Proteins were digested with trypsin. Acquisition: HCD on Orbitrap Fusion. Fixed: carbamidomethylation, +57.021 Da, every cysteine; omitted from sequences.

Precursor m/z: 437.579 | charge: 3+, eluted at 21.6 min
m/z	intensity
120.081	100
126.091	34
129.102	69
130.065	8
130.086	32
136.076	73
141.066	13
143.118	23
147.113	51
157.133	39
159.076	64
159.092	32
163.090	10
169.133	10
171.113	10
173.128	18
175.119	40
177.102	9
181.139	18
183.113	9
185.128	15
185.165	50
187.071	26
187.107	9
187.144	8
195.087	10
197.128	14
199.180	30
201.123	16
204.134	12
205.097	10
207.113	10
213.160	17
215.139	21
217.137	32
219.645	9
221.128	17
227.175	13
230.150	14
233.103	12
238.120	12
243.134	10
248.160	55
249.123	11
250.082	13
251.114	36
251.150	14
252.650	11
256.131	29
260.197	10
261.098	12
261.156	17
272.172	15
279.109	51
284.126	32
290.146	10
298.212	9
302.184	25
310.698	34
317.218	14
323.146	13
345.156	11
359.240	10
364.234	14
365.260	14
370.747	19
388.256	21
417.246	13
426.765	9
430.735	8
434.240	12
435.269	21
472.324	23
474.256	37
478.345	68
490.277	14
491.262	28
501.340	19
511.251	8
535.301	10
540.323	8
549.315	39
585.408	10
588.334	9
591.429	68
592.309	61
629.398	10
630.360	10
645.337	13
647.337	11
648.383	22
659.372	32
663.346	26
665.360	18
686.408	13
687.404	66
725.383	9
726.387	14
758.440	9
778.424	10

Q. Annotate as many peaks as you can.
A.
ion	m/z
y(1)	147.113
y(2)	248.160
y(3)	434.240
y(4)	491.262
y(5)	592.309
y(6)	663.346
y(9)(2+)	474.256
b(2)	227.175
b(3)	364.234
b(5)	549.315
b(6)	648.383
y(1)-H2O	129.102
y(1)-NH3	130.086
y(2)-H2O	230.150
y(6)-H2O	645.337
b(9)-NH3(2+)	430.735
a(2)	199.180
int. HGQ	323.146
int. TGW	345.156
immonium W	159.092

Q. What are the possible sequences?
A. LLHGQVATGWTK, probability 99%

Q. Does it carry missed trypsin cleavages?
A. None present.